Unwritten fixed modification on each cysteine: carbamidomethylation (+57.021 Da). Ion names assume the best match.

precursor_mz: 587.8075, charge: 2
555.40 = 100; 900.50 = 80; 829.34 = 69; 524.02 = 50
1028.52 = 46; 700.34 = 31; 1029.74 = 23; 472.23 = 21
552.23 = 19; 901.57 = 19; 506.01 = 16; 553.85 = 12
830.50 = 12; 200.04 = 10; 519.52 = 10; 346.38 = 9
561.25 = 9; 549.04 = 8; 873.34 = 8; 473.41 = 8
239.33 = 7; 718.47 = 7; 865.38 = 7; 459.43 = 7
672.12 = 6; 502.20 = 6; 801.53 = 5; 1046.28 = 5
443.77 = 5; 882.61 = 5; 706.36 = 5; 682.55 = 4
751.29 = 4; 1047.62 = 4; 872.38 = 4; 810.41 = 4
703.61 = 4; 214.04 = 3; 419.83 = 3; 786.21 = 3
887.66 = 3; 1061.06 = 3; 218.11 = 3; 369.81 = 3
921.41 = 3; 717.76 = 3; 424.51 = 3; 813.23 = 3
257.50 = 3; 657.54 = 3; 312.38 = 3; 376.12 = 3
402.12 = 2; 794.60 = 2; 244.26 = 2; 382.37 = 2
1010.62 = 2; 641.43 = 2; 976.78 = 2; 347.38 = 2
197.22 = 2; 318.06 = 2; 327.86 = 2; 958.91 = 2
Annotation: 346.38: y3, 472.23: b4, 700.34: b6, 829.34: b7, 900.50: b8, 1028.52: b9, 197.22: b2-NH3, 506.01: b9-H2O++, 872.38: a8, 473.41: b4 isotope, 830.50: b7 isotope, 901.57: b8 isotope
Best candidate: GREEVEEAKK
Match confidence: high
Not ruled out: none
Elemental formula: C48H83N15O19
Mass error: +1.3 ppm
Cleavages seen: 5 of 9
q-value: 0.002
Neutral mass: 1173.600 Da

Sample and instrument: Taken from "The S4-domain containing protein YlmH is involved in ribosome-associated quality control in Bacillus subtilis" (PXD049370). In terms of species, the sample is from Bacillus subtilis subsp. subtilis str. 168. Digest: trypsin. Spectrometer: Q Exactive Plus. Fragments were measured at unit resolution, so match them within 0.5 m/z.